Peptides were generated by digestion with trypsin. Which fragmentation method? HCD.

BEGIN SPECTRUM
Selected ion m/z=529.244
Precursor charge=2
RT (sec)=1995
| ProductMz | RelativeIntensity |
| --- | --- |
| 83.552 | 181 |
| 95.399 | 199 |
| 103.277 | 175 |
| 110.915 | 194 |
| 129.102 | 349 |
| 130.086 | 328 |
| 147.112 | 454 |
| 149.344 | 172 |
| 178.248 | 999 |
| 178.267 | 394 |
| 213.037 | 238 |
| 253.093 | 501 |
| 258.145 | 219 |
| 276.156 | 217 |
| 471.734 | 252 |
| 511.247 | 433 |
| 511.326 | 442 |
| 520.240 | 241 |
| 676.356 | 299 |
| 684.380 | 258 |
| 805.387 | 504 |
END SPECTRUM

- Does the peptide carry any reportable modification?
  No, none.

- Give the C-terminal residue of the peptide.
  That is lysine (K).

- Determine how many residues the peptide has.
  9 residues.

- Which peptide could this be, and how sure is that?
  DHEVATEEK
Certainty: firm, 99%
Also possible: none

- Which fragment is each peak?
  y1 (147.112) | y2 (276.156) | y6 (676.356) | y7 (805.387) | y8^2 (471.734) | b2 (253.093) | y1-H2O (129.102) | y1-NH3 (130.086) | y2-H2O (258.145) | precursor-H2O^2 (520.240)

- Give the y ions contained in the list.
  y1, y2, y6, y7 and y8.